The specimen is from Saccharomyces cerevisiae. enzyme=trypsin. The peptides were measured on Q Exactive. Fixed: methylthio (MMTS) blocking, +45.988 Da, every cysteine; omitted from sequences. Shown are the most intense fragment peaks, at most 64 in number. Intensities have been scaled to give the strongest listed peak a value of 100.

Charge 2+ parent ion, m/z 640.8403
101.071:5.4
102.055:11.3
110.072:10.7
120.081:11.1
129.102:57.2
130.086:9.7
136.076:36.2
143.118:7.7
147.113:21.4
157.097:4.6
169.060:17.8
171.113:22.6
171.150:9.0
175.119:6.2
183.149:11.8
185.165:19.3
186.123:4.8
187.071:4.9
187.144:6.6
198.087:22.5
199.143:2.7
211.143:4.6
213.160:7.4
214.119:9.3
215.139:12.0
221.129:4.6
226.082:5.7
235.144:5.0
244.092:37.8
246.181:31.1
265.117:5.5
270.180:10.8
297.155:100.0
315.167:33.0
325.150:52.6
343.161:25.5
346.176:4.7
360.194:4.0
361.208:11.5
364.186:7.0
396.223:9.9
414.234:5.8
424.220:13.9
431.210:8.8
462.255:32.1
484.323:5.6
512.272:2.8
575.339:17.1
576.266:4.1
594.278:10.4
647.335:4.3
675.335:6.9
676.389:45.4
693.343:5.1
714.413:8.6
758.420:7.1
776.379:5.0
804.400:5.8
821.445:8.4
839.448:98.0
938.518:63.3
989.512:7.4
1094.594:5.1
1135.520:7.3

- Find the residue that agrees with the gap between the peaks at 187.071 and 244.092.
  Here the gap is 57.021, a match for glycine (G) with its residue mass of 57.021.

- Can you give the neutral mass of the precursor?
  First m/z − 1.00728, then × 2: 1279.666 Da.

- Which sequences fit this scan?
  EGGVVYTITDVK
Confidence: 99%

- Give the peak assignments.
  102.06: a1
129.10: y1-H2O
130.09: y1-NH3
136.08: imm. Y
147.11: y1
157.10: int GV
169.06: b2-H2O
171.15: int VV-CO
187.07: b2
187.14: int TI-CO
199.14: int VV
214.12: int GGV
215.14: int TI
226.08: b3-H2O
244.09: b3
246.18: y2
265.12: int YT
315.17: a4
325.15: b4-H2O
343.16: b4
346.18: int VYT-H2O
361.21: y3
364.19: int VYT
424.22: b5-H2O
431.21: int TITD
462.26: y4
575.34: y5
676.39: y6
821.45: y7-H2O
839.45: y7
938.52: y8